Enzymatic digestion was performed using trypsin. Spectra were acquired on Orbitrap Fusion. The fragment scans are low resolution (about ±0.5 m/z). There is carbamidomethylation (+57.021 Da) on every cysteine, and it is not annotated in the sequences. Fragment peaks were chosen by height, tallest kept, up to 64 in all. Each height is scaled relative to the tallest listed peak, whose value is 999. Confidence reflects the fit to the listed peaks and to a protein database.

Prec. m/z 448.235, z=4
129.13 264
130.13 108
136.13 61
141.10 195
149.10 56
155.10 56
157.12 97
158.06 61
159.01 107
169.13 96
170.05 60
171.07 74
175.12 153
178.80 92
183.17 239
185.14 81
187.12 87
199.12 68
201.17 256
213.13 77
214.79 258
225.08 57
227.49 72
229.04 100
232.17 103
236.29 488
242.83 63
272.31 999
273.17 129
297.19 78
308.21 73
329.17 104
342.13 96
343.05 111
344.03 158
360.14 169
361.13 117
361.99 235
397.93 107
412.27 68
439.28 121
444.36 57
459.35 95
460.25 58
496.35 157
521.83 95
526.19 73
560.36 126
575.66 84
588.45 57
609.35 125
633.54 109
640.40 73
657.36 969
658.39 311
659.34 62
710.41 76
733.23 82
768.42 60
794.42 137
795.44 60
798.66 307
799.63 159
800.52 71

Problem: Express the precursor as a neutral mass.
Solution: 1788.911 Da. Working: subtract the proton mass 1.00728 from the m/z, then multiply by 4.

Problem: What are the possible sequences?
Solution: IDPAKDADGLHPTNLGR
Probability: 99%

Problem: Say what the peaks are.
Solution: {"y6": 657.36, "y6+i": 658.39, "a2": 201.17, "y1": 175.12, "y7": 794.42, "y5": 560.36, "y12^2": 633.54, "y7^2": 397.93, "y6^2": 329.17, "y2": 232.17, "b2": 229.04, "y1-18": 157.12, "y4": 459.35, "y11^2": 575.66, "y14^2": 733.23, "b3-18": 308.21, "y7+i": 795.44}

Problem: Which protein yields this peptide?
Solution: Bifunctional protein FolD (folD, A0QSY5), residues 113 to 129.

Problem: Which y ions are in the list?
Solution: y1, y2, y4, y5, y6, y7, y11, y12 and y14.

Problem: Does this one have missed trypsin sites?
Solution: 1 (after K5).

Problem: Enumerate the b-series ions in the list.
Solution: b2.